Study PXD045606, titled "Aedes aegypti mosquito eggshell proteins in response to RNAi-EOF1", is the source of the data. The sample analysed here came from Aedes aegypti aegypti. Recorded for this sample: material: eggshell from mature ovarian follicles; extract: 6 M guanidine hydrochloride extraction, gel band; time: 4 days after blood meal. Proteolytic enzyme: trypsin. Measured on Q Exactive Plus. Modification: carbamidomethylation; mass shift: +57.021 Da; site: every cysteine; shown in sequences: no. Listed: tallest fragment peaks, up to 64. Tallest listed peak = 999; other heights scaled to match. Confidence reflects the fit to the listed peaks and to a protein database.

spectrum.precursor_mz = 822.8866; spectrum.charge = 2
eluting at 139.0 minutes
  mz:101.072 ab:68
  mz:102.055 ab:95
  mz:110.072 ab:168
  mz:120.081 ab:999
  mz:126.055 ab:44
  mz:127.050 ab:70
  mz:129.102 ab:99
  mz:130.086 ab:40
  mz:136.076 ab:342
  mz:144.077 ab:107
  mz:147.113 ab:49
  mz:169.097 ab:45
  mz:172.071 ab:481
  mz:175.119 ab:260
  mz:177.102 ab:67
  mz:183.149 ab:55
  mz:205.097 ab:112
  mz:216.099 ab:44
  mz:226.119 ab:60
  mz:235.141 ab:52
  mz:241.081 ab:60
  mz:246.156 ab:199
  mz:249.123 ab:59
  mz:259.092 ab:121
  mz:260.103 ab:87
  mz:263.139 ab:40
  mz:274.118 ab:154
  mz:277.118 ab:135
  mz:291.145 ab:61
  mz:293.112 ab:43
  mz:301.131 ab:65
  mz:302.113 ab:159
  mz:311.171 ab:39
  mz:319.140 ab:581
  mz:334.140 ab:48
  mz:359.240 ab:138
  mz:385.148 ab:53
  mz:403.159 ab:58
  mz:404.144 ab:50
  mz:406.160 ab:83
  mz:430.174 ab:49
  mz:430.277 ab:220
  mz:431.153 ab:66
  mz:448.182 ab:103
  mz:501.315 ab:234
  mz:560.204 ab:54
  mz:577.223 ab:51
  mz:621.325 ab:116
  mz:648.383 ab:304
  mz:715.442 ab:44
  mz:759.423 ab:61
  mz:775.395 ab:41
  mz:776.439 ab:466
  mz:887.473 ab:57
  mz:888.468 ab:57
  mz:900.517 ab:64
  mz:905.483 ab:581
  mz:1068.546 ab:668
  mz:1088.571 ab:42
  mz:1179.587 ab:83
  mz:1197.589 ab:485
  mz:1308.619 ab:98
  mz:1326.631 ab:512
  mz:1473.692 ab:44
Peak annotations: y1 (175.12); y2 (246.16); y3 (359.24); y4 (430.28); y5 (501.32); y6 (648.38); y7 (776.44); y8 (905.48); y9 (1068.55); y10 (1197.59); y11 (1326.63); y12 (1473.69); b2 (172.07); b3 (319.14); b4 (448.18); b5 (577.22); y8-H2O (887.47); y10-H2O (1179.59); y11-H2O (1308.62); b3-H2O (301.13); b3-NH3 (302.11); b4-H2O (430.17); b4-NH3 (431.15); b5-NH3 (560.20); a2 (144.08); a3 (291.15); int(GF-CO) (177.10); int(GF) (205.10); int(EE-H2O) (241.08); int(FE-CO) (249.12); int(EE) (259.09); int(FE) (277.12); int(EY) (293.11); int(GFE) (334.14); int(FEE) (406.16); imm Q (101.07); imm E (102.06); imm F (120.08); imm Y (136.08); y8-H2O M+1 (888.47)
Proposed peptide: NGFEEYEQFAALAR
P(correct): 99%
Molecular formula: C74H105N19O24; Theoretical neutral mass: 1643.7580 Da; Error: +0.4 ppm; Explained intensity: 84%; Bond coverage: 12 of 13; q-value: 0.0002